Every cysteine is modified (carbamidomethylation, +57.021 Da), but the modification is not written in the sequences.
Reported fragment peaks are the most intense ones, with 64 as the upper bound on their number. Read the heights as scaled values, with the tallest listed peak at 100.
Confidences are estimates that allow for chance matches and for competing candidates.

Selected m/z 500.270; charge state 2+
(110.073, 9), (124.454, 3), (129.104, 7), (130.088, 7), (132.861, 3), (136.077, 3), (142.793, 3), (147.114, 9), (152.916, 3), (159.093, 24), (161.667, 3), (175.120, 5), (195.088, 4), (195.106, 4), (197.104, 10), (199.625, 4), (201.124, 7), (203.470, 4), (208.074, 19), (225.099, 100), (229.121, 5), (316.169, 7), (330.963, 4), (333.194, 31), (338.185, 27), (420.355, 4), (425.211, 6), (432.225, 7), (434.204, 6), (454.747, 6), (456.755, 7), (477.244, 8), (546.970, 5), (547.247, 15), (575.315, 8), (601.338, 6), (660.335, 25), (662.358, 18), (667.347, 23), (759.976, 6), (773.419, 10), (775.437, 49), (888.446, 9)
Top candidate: SHLSLEWK
P(correct): 0.99
Alternatives: nothing close
Mods: none
Elemental formula: C46H70N12O13
Intensity explained: 67%
Species: Homo sapiens
Assignments: [(110.073, "H immonium"), (129.104, "y1-H2O"), (130.088, "y1-NH3"), (147.114, "y1"), (159.093, "W immonium"), (197.104, "a2"), (201.124, "internal LS"), (225.099, "b2"), (316.169, "y2-NH3"), (333.194, "y2"), (338.185, "b3"), (425.211, "b4"), (456.755, "y7²⁺"), (575.315, "y4"), (662.358, "y5"), (667.347, "b6"), (775.437, "y6")]

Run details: Organism of origin: Homo sapiens. Fragment ions were generated by HCD.